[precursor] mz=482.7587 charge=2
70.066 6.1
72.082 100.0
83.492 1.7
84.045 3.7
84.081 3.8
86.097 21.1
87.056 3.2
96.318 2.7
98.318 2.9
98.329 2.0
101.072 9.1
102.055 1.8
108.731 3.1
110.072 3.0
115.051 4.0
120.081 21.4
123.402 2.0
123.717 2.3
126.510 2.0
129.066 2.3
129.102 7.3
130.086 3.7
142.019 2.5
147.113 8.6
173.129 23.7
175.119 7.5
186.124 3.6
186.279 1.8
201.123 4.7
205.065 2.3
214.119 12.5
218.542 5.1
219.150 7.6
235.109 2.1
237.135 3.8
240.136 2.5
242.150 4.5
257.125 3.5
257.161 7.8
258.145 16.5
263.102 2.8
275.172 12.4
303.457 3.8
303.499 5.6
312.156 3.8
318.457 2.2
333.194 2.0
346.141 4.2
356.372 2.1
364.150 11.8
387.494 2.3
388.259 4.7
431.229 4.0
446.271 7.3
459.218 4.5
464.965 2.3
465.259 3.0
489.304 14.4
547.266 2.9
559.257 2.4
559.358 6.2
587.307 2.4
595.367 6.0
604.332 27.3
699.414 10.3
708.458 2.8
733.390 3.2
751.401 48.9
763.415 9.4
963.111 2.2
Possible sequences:
* GGVFDTIQK	99%
Modified residues: none
Elemental formula: C43H69N11O14
Matched intensity: 67%
Bonds covered: 7 of 8
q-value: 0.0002
Protein: Tetraspanin (Tsp42Ee, Q8SY17)
Taxon: Drosophila melanogaster
Observed mass: 963.503 Da
Stretches of unproven order: none
Peaks accounted for: {"72.082": "imm. V", "84.045": "imm. Q-NH3", "84.081": "imm. K-NH3", "86.097": "imm. L/I", "87.056": "a2+", "101.072": "imm. Q", "115.051": "b2+", "120.081": "imm. F", "129.102": "y1-H2O+", "130.086": "y1-NH3+", "147.113": "y1+", "186.124": "a3+", "214.119": "b3+", "235.109": "int(FD-CO)", "242.150": "int(IQ)", "257.161": "y2-H2O+", "258.145": "y2-NH3+", "263.102": "int(FD)", "275.172": "y2+", "346.141": "int(FDT-H2O)", "364.150": "int(FDT)", "388.259": "y3+", "489.304": "y4+", "559.257": "b6-H2O+", "587.307": "y5-NH3+", "604.332": "y5+", "733.390": "y6-H2O+", "751.401": "y6+"}

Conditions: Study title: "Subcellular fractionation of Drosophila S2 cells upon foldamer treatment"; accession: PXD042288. In terms of species, the sample is from Drosophila melanogaster. Sample conditions: material: cultured cells; medium: Schneider's Drosophila medium; time: 48 h. Cleavage enzyme: trypsin. The measurements used Q Exactive HF as the mass spectrometer and HCD for fragmentation.